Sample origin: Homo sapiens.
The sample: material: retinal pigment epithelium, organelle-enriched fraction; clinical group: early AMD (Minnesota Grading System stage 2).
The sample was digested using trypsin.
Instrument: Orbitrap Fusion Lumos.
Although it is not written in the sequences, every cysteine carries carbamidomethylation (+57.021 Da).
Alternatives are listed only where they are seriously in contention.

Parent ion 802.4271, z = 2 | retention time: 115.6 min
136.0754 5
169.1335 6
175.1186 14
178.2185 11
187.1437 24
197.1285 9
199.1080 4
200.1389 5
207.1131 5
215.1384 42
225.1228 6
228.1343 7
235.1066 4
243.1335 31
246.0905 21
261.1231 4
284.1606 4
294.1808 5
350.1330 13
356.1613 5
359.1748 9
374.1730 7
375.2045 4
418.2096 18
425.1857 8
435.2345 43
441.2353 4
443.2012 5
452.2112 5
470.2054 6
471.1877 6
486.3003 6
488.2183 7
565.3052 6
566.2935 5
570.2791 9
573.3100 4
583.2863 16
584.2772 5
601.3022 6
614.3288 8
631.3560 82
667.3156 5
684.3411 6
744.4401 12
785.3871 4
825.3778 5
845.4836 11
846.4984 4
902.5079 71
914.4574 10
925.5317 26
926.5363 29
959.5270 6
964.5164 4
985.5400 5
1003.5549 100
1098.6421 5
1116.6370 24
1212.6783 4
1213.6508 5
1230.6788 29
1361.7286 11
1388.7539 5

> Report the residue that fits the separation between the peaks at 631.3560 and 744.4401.
The gap amounts to 113.0841; the matching residue is leucine or isoleucine (L/I) at residue mass 113.0841.

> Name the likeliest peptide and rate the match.
ELMNLTGTIPVPYR
Conf.: almost certain, 99%

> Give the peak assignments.
  175.1186 y_1
  435.2345 y_3
  631.3560 y_5
  744.4401 y_6
  845.4836 y_7
  902.5079 y_8
  1003.5549 y_9
  1116.6370 y_10
  1230.6788 y_11
  1361.7286 y_12
  243.1335 b_2
  374.1730 b_3
  488.2183 b_4
  601.3022 b_5
  418.2096 y_3-NH3
  614.3288 y_5-NH3
  985.5400 y_9-H2O
  1212.6783 y_11-H2O
  1213.6508 y_11-NH3
  225.1228 b_2-H2O
  356.1613 b_3-H2O
  470.2054 b_4-H2O
  471.1877 b_4-NH3
  583.2863 b_5-H2O
  584.2772 b_5-NH3
  684.3411 b_6-H2O
  215.1384 a_2
  169.1335 int(PV-CO)
  197.1285 int(PV)
  200.1389 int(NL-CO)
  228.1343 int(NL)
  246.0905 int(MN)
  261.1231 int(PY)
  294.1808 int(PVP)
  359.1748 int(LMN)
  136.0754 immonium Y

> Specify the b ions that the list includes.
b2, b3, b4 and b5.